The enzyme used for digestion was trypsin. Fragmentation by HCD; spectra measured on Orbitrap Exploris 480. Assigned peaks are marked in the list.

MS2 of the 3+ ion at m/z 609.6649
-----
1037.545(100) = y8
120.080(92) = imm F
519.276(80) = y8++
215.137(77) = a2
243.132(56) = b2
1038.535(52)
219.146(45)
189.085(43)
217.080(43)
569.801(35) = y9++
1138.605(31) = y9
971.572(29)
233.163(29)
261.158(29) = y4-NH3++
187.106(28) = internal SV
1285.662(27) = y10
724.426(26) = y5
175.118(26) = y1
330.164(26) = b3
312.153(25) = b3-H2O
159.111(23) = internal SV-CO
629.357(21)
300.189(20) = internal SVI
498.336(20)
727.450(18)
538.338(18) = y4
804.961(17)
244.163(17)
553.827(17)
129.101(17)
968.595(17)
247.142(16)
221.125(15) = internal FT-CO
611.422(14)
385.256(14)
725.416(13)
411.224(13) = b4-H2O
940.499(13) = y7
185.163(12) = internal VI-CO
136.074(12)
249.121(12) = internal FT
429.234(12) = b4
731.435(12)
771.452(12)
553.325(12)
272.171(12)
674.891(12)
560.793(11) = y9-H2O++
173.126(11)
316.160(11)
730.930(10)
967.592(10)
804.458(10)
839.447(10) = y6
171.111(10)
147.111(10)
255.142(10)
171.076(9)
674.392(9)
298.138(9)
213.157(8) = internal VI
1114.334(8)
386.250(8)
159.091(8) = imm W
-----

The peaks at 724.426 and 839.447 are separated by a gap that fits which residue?
The spacing of 115.021 matches aspartate (D), whose residue mass is 115.027.

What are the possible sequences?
{"LESVIFTPTDWHLLR": "99%"}
Probable second peptide in the scan: SEFLLEHGAIDLIIPR/3 at m/z 608.34, with b2 217.080, y2 272.171, y3 385.256, y4 498.336, y5 611.422, y9 967.592